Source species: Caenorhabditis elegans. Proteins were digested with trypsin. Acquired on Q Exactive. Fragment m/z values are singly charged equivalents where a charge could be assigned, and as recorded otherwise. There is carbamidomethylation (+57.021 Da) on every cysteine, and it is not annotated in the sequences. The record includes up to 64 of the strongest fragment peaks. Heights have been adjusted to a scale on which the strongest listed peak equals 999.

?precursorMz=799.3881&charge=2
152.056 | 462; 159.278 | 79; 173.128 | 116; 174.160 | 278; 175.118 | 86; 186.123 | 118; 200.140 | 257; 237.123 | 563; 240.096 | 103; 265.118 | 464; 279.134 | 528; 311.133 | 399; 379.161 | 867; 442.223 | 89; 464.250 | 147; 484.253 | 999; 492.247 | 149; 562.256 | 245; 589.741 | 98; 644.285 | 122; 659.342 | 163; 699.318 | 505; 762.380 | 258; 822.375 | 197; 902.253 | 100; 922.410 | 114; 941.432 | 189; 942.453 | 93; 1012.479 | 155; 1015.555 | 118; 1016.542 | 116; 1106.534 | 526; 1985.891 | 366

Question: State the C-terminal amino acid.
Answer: Tyrosine, symbol Y.

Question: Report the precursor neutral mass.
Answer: Result 1596.762 Da; calc: (m/z − 1.00728) × 2.

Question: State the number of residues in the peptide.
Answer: Number of residues: 14.

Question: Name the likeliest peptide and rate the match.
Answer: TYNIIACPNSGKPY (0.99)

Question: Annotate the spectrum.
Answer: 279.134 y2, 464.250 y4, 762.380 y7, 922.410 y8, 1106.534 y10, 265.118 b2, 379.161 b3, 492.247 b4, 659.342 b6-NH3, 237.123 a2, 186.123 internal GK, 484.253 internal PNSGK